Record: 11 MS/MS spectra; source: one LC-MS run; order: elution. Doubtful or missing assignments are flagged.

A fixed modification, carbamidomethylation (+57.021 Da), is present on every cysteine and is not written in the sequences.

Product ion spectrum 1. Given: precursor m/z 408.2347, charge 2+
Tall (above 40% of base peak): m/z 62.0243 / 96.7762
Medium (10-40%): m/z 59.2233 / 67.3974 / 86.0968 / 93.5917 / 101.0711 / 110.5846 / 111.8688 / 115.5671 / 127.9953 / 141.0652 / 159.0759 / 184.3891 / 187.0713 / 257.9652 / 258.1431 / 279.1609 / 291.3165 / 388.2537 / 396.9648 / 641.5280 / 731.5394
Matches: {"ADQLIQK": 0.75}
Neutral mass: 814.455 Da
Fragment annotation: 86.0968 L/I immonium | 101.0711 Q immonium | 159.0759 a2 | 187.0713 b2 | 258.1431 y2-NH3 | 388.2537 y3

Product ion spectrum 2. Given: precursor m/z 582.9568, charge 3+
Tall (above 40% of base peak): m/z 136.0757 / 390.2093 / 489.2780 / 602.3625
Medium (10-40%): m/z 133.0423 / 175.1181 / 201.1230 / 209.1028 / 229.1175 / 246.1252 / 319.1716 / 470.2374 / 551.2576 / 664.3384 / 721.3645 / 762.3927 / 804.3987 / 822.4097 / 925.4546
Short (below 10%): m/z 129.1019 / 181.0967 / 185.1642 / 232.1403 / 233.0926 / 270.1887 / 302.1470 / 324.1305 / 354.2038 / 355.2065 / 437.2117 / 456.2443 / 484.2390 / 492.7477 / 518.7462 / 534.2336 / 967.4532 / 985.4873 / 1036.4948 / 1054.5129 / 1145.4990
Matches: {"AHDLNIGTYCIVASGR": 0.99}
Calculated monoisotopic mass: 1745.8519 Da
Error: -1.9 ppm
Taxon: Bacillus subtilis
Neutral mass: 1745.849 Da
Fragment annotation: 133.0423 C(cam) immonium | 136.0757 Y immonium | 175.1181 y1 | 201.1230 int. DL-CO | 209.1028 b2 | 229.1175 int. DL | 232.1403 y2 | 302.1470 y3-NH3 | 319.1716 y3 | 324.1305 b3 | 390.2093 y4 | 437.2117 b4 | 456.2443 int. DLNI | 484.2390 b9-H2O++ | 489.2780 y5 | 534.2336 b5-NH3 | 551.2576 b5 | 602.3625 y6 | 664.3384 b6 | 721.3645 b7 | 762.3927 y7 | 804.3987 b8-H2O | 822.4097 b8 | 925.4546 y8 | 967.4532 b9-H2O | 1145.4990 b10

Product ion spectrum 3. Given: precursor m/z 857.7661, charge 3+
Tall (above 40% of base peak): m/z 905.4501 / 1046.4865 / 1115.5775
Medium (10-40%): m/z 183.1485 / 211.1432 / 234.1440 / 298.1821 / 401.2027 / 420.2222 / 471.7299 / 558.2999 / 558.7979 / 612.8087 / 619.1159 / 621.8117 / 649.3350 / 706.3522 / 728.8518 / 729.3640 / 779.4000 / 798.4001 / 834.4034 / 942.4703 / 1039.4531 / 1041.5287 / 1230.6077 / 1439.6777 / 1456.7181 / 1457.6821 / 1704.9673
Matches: {"AVKEDHVYVNSVDPLAQGGTAWSK": 0.99}
Calculated monoisotopic mass: 2570.2765 Da
Error: -0.0 ppm
Taxon: Bacillus subtilis
Neutral mass: 2570.276 Da
Fragment annotation: 183.1485 int. PL-CO | 211.1432 int. PL | 234.1440 y2 | 420.2222 y3 | 471.7299 b8++ | 558.2999 y11++ | 612.8087 b11-H2O++ | 621.8117 b11++ | 649.3350 y6 | 706.3522 y7 | 728.8518 b13++ | 779.4000 b7 | 834.4034 y8 | 905.4501 y9 | 942.4703 b8 | 1041.5287 b9 | 1115.5775 y11 | 1230.6077 y12 | 1439.6777 b13-NH3 | 1456.7181 b13

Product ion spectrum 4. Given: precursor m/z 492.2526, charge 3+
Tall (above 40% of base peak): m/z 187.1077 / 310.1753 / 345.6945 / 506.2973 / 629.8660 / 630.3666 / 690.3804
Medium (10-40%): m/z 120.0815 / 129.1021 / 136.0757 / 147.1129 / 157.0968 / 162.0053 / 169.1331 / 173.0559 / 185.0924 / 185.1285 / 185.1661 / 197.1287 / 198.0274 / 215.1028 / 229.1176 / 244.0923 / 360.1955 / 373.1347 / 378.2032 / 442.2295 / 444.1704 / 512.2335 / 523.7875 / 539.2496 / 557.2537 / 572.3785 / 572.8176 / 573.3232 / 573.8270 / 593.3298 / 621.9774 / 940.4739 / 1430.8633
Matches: {"DGAELALDPSPVYK": 0.99}
Calculated monoisotopic mass: 1473.7351 Da
Error: +0.6 ppm
Taxon: Bacillus subtilis
Neutral mass: 1473.736 Da
Fragment annotation: 129.1021 y1-H2O | 136.0757 Y immonium | 147.1129 y1 | 157.0968 int. PS-CO | 169.1331 int. PV-CO | 173.0559 b2 | 185.0924 int. PS | 185.1285 int. LA | 197.1287 int. PV | 229.1176 int. LD | 244.0923 b3 | 310.1753 y2 | 345.6945 y6++ | 373.1347 b4 | 506.2973 y4 | 539.2496 b6-H2O | 557.2537 b6 | 593.3298 y5 | 690.3804 y6

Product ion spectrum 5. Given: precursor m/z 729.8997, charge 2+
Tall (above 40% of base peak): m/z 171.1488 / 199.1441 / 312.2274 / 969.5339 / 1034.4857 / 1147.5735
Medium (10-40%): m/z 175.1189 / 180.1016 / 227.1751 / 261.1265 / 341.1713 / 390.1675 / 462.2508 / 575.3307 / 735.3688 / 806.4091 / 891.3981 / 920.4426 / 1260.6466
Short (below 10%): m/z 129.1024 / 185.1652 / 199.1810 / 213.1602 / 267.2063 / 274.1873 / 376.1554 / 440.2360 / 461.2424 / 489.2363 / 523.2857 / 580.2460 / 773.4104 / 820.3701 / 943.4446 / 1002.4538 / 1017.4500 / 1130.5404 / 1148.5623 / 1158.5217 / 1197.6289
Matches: {"VVILNNACLGMVR": 0.99}
Calculated monoisotopic mass: 1457.7847 Da
Error: +0.1 ppm
Taxon: Bacillus subtilis
Neutral mass: 1457.785 Da
Fragment annotation: 171.1488 a2 | 175.1189 y1 | 185.1652 int. VI-CO | 199.1441 b2 | 199.1810 int. IL-CO | 213.1602 int. VI | 227.1751 int. IL | 274.1873 y2 | 312.2274 b3 | 462.2508 y4 | 575.3307 y5 | 735.3688 y6 | 806.4091 y7 | 920.4426 y8 | 1017.4500 y9-NH3 | 1034.4857 y9 | 1130.5404 y10-NH3 | 1147.5735 y10 | 1260.6466 y11

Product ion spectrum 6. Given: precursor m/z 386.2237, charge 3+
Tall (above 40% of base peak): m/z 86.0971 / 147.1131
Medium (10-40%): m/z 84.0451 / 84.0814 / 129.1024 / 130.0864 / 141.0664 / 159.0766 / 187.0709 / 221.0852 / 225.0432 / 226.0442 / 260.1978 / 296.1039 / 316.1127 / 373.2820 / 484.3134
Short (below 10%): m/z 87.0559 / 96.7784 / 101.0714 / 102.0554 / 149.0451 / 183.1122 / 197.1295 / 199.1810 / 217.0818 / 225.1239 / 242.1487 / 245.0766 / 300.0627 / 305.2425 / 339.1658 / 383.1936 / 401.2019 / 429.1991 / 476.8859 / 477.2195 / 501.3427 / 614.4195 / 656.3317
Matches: {"ADELNLQILK": 0.99}
Calculated monoisotopic mass: 1155.6499 Da
Error: -0.6 ppm
Taxon: Bacillus subtilis
Neutral mass: 1155.649 Da
Fragment annotation: 84.0451 E-H2O immonium | 84.0814 K-NH3 immonium | 86.0971 L/I immonium | 87.0559 N immonium | 101.0714 Q immonium | 102.0554 E immonium | 129.1024 y1-H2O | 130.0864 y1-NH3 | 147.1131 y1 | 159.0766 a2 | 187.0709 b2 | 217.0818 int. DE-CO | 242.1487 int. LQ | 245.0766 int. DE | 260.1978 y2 | 316.1127 b3 | 373.2820 y3 | 401.2019 a4 | 429.1991 b4 | 484.3134 y4-NH3 | 501.3427 y4 | 614.4195 y5 | 656.3317 b6

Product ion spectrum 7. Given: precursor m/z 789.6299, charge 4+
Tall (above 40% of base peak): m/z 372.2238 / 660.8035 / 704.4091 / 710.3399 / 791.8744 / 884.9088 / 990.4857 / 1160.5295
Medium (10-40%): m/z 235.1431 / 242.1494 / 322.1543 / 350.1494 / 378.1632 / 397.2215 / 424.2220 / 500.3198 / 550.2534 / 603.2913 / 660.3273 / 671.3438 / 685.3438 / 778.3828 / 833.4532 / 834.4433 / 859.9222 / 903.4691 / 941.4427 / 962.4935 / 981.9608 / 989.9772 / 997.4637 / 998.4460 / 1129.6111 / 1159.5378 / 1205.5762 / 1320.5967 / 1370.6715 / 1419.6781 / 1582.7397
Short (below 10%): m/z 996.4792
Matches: {"QLAEWKEEYPLWYVDNEEEGFKPQK": 0.99}
Calculated monoisotopic mass: 3154.4924 Da
Error: -0.6 ppm
Taxon: Bacillus subtilis
Neutral mass: 3154.490 Da
Fragment annotation: 242.1494 b2 | 322.1543 int. WY-CO | 350.1494 int. WY | 372.2238 y3 | 378.1632 int. YVD | 397.2215 int. PLW | 424.2220 b4-H2O | 500.3198 y4 | 550.2534 int. KEEY | 603.2913 y10++ | 660.3273 y16+++ | 660.8035 y11++ | 685.3438 b11-H2O++ | 704.4091 y6 | 710.3399 y12++ | 778.3828 b12-H2O++ | 791.8744 y13++ | 833.4532 y7 | 859.9222 b13-H2O++ | 884.9088 y14++ | 941.4427 y15++ | 962.4935 y8 | 989.9772 y16++ | 990.4857 y16++ isotope | 996.4792 b8-H2O | 997.4637 b8-NH3 | 1159.5378 b9-H2O | 1160.5295 b9-NH3 | 1205.5762 y10 | 1320.5967 y11 | 1370.6715 b11-NH3 | 1419.6781 y12 | 1582.7397 y13

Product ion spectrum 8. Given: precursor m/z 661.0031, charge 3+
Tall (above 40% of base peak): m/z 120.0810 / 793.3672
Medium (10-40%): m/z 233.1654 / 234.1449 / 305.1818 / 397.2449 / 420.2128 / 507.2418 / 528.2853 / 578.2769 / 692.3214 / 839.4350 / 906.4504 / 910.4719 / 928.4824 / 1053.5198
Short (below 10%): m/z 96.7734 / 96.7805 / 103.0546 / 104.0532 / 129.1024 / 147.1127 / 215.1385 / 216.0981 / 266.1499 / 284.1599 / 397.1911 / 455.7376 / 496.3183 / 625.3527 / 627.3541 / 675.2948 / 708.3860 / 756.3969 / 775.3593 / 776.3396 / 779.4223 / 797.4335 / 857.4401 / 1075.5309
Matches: {"MPSVLVETAFITNASDASK": 0.99}
Calculated monoisotopic mass: 1979.9874 Da
Error: +0.0 ppm
Taxon: Bacillus subtilis
Neutral mass: 1979.987 Da
Fragment annotation: 104.0532 M immonium | 120.0810 F immonium | 129.1024 y1-H2O | 147.1127 y1 | 215.1385 int. IT | 216.0981 int. TN | 234.1449 y2 | 266.1499 int. PSV-H2O | 284.1599 int. PSV | 305.1818 y3 | 397.1911 y8++ | 397.2449 int. PSVL | 420.2128 y4 | 507.2418 y5 | 528.2853 b5 | 578.2769 y6 | 625.3527 int. PSVLVE | 627.3541 b6 | 675.2948 y7-NH3 | 692.3214 y7 | 756.3969 b7 | 775.3593 y8-H2O | 776.3396 y8-NH3 | 793.3672 y8 | 839.4350 b8-H2O | 857.4401 b8 | 906.4504 y9 | 910.4719 b9-H2O | 928.4824 b9 | 1053.5198 y10

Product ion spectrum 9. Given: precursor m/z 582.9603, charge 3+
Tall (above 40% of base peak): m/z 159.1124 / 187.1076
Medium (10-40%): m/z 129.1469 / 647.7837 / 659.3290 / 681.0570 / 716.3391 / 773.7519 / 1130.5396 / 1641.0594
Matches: {"SVFPSVSDVLLHMCR": 0.60}
Neutral mass: 1745.859 Da
Fragment annotation: 159.1124 a2 | 187.1076 b2 | 716.3391 y5 | 1130.5396 y9

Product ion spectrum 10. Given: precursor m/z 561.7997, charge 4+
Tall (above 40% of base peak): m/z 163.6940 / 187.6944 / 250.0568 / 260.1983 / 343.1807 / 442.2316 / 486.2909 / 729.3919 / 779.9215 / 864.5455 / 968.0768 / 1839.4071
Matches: {"AGIAEIMTAMDYLIKHPEIK": 0.90}
Calculated monoisotopic mass: 2243.1694 Da
Error: +0.1 ppm
Taxon: Bacillus subtilis
Neutral mass: 2243.170 Da
Fragment annotation: 260.1983 y2 | 442.2316 b5 | 486.2909 y4 | 729.3919 y12++ | 779.9215 y13++ | 864.5455 y7

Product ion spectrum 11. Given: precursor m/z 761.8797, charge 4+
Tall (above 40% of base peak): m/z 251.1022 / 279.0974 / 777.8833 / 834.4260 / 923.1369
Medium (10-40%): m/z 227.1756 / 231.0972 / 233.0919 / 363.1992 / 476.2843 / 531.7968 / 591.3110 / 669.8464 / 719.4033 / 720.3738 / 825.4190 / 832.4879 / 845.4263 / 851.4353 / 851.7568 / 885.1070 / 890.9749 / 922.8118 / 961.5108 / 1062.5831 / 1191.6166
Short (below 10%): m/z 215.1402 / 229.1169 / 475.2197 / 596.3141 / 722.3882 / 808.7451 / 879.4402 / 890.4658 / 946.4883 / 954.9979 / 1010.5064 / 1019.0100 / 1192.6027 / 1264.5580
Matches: {"YDLTEEEKQQILDTFETEIKDISTR": 0.99}
Calculated monoisotopic mass: 3043.4874 Da
Error: +0.8 ppm
Taxon: Bacillus subtilis
Neutral mass: 3043.490 Da
Fragment annotation: 215.1402 int. LT | 227.1756 int. IL | 229.1169 int. DL | 231.0972 int. TE | 251.1022 a2 | 279.0974 b2 | 363.1992 y3 | 475.2197 b4-H2O | 476.2843 y4 | 531.7968 y9++ | 591.3110 y5 | 596.3141 y10++ | 669.8464 y11++ | 719.4033 y6 | 720.3738 y12++ | 722.3882 y18+++ | 777.8833 y13++ | 825.4190 y14-H2O++ | 832.4879 y7 | 834.4260 y14++ | 851.4353 y21+++ | 885.1070 y22+++ | 890.9749 y15++ | 922.8118 y23+++ | 946.4883 y16-NH3++ | 954.9979 y16++ | 1010.5064 y17-NH3++ | 1019.0100 y17++ | 1062.5831 y9 | 1191.6166 y10 | 1264.5580 b10

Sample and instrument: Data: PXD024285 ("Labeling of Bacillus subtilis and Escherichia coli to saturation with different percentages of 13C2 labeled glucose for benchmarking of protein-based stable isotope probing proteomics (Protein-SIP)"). The study covers Escherichia coli and Bacillus subtilis subsp. subtilis 6051-HGW. Sample details: strain: ATCC 6051; material: cells; medium: Bacillus minimal medium with glucose; treatment: glucose-2-13C labeling; dose: 0% 13C2 glucose (natural abundance). The proteins underwent trypsin digestion. Measured on Q Exactive Plus (HCD).